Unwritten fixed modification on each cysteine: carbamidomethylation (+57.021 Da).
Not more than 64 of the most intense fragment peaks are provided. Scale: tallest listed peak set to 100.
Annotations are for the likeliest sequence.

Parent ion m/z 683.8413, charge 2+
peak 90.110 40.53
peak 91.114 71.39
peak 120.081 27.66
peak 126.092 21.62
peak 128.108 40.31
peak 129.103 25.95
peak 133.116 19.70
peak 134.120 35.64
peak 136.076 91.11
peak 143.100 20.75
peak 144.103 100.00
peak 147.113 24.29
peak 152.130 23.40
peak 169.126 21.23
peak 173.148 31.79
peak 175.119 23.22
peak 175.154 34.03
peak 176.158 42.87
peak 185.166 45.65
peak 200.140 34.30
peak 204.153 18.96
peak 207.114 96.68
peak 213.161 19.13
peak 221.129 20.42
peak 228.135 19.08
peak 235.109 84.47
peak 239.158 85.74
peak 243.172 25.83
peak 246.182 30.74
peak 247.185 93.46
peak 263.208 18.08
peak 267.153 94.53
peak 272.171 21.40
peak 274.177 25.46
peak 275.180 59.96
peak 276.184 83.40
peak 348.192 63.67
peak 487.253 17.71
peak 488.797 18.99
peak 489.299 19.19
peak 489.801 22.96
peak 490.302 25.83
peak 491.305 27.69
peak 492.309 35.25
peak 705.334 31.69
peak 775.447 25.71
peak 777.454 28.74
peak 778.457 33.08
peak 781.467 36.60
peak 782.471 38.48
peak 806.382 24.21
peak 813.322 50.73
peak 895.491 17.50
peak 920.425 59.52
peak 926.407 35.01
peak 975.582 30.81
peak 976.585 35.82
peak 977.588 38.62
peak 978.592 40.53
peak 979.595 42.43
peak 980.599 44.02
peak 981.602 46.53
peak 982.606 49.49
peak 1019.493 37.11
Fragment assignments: 129.10 y1-H2O | 136.08 Imm-Y | 147.11 y1 | 207.11 a2 | 235.11 b2 | 348.19 b3 | 705.33 y7 | 806.38 y8 | 920.43 y9 | 1019.49 b9
Call: AYLVNTGWNGSGK
Match confidence: 99%
Modified residues: none
Theoretical neutral mass: 1365.6677 Da
Mass error: +0.2 ppm
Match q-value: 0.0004
Neutral mass: 1365.668 Da
Stretches of unproven order: A1-Y2, G7-N9, G10-G12

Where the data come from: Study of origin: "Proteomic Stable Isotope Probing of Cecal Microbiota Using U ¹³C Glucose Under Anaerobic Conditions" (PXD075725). Sample conditions: organism: mouse cecal microbiota; treatment: 100% U-13C glucose labelling; medium: deoxygenated M9 medium with 0.3 g/L sodium thioglycolate; setting: anaerobic incubation. Digest: trypsin. Run on Orbitrap Fusion Lumos, fragmented with HCD.